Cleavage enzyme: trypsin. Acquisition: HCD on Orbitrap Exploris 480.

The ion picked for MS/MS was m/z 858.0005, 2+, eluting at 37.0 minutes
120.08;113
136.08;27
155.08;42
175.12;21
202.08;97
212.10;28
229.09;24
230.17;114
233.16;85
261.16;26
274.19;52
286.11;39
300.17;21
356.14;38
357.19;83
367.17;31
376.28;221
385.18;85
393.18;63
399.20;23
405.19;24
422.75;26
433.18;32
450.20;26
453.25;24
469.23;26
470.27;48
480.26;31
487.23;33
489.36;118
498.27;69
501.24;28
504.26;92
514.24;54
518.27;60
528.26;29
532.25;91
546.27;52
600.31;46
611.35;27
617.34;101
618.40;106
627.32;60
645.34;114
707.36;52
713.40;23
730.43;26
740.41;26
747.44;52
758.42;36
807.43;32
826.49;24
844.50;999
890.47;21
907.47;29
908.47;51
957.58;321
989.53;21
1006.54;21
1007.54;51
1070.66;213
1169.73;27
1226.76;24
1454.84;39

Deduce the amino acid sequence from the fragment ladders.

Given a precursor m/z of 858.0005 and a charge of 2+, the neutral mass equals 1713.986 Da.

y series, C-terminal end first, starting from the mass of water plus a proton (19.018):
y1 376.28: +357.26 = K(+229.16)
y2 489.36: +113.08 = L/I
y3 618.40: +129.04 = E
y4 747.44: +129.04 = E
y5 844.50: +97.06 = P
y6 957.58: +113.08 = L/I
y7 1070.66: +113.08 = L/I
y8 1169.73: +99.07 = V
y9 1226.76: +57.03 = G
y? 1454.84: +228.08 = a gap that could be M + P, or N + N
Between the last y ion and the whole peptide (MH+): 260.15 = a gap that could be F + L/I

The b series goes from the N-terminus, and its starting value is a proton (1.007):
b2 261.16: +260.15 = a gap that could be F + L/I
b? 546.27: +285.11 = unidentified residues
b? 645.34: +99.07 = V
b? 758.42: +113.08 = L/I

What the steps support is [260.15 Da][228.08 Da]GVLLPEELK(+229.16); they leave the rest open. Each L may be isoleucine.

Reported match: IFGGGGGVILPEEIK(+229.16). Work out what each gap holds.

- IF: calculated 260.152, observed 260.15
- GGGG: calculated 228.086, observed 228.08
Whole peptide: calculated 1713.987 Da, measured 1713.986.

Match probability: 99%
Ions assigned:
m/z 376.28: y_1+
m/z 489.36: y_2+
m/z 618.40: y_3+
m/z 747.44: y_4+
m/z 844.50: y_5+
m/z 957.58: y_6+
m/z 1070.66: y_7+
m/z 1169.73: y_8+
m/z 1226.76: y_9+
m/z 1454.84: y_13+
m/z 261.16: b_2+
m/z 546.27: b_7+
m/z 645.34: b_8+
m/z 758.42: b_9+
m/z 826.49: y_5-H2O+
m/z 300.17: b_3-H2O+
m/z 357.19: b_4-H2O+
m/z 528.26: b_7-H2O+
m/z 627.32: b_8-H2O+
m/z 740.41: b_9-H2O+
m/z 233.16: a_2+
m/z 518.27: a_7+
m/z 617.34: a_8+
m/z 730.43: a_9+
m/z 229.09: int(GGGG)
m/z 356.14: int(PEE)
m/z 469.23: int(LPEE)
m/z 120.08: Imm-F
m/z 230.17: cleaved tag